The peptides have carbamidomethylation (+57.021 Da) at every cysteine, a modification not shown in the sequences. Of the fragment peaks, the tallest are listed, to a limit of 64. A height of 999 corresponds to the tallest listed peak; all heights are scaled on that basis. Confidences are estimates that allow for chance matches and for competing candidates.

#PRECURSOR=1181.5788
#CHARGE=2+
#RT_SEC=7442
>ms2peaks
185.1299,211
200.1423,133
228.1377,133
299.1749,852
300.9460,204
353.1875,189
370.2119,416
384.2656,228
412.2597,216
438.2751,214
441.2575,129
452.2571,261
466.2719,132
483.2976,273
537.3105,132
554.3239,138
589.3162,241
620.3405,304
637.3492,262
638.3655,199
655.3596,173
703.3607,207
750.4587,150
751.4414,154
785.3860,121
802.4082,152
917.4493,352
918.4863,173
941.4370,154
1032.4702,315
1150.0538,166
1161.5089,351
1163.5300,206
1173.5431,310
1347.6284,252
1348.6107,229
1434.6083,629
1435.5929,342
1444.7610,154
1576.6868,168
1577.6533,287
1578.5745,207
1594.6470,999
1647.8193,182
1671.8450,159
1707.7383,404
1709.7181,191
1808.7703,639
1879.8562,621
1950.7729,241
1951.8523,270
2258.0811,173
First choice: LANLAATICSWEDDVNHSFAK (prob. 99%)
Elemental formula: C103H156N28O34S | Monoisotopic mass: 2361.1059 Da | Matched intensity: 59% | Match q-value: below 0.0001 | Species: Homo sapiens | Order taken from the database: L1-A2, S10-W11, S18-K21
Peak identities:
  185.13 b2
  299.17 b3
  370.21 int ANLA
  412.26 b4
  452.26 y4
  466.27 b5-NH3
  483.30 b5
  537.31 b6-NH3
  554.32 b6
  589.32 y5
  703.36 y6
  750.46 b8-H2O
  751.44 b8-NH3
  785.39 y7-NH3
  802.41 y7
  917.45 y8
  1032.47 y9
  1161.51 y10
  1434.61 y12
  1577.65 y13-NH3
  1594.65 y13
  1707.74 y14
  1808.77 y15
  1879.86 y16

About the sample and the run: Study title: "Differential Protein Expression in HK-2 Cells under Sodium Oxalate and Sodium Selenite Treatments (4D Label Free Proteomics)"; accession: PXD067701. Organism(s): Homo sapiens. The sample: strain: HK-2; material: cells. The peptides come from proteins digested with trypsin. The fragmentation method was HCD, and the measurements were made on Q Exactive.